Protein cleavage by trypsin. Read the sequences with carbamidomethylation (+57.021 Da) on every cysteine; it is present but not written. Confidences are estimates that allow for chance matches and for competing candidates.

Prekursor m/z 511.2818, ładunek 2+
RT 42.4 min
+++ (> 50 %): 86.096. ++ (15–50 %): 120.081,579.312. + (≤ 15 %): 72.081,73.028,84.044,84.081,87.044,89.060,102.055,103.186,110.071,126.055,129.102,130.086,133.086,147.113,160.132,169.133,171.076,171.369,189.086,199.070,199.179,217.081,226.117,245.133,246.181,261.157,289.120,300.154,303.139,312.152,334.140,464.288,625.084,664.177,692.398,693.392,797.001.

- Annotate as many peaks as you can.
  147.113 → y1 +K
246.181 → y2 +V
464.288 → y4 +AF
579.312 → y5 +D
692.398 → y6 +L
217.081 → b2 +ES
129.102 → y1-H2O
130.086 → y1-NH3
199.070 → b2-H2O
312.152 → b3-H2O
102.055 → a1
189.086 → a2
300.154 → int LDA
334.140 → int DAF
72.081 → imm. V
84.044 → imm. E-H2O
84.081 → imm. K-NH3
86.096 → imm. L/I
120.081 → imm. F

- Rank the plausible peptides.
  ESLLDAFVK 0.99

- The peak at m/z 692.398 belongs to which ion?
  The peak at m/z 692.398 comes from y6, that is, the last 6 residues (LDAFVK), charge 1+.

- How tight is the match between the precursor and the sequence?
  theoretical_mz=511.2819; error=-0.1 ppm.

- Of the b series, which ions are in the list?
  b2.

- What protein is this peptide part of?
  Heat-inducible transcription repressor HrcA (hrcA, O24933, Helicobacter pylori), residues 15 to 23.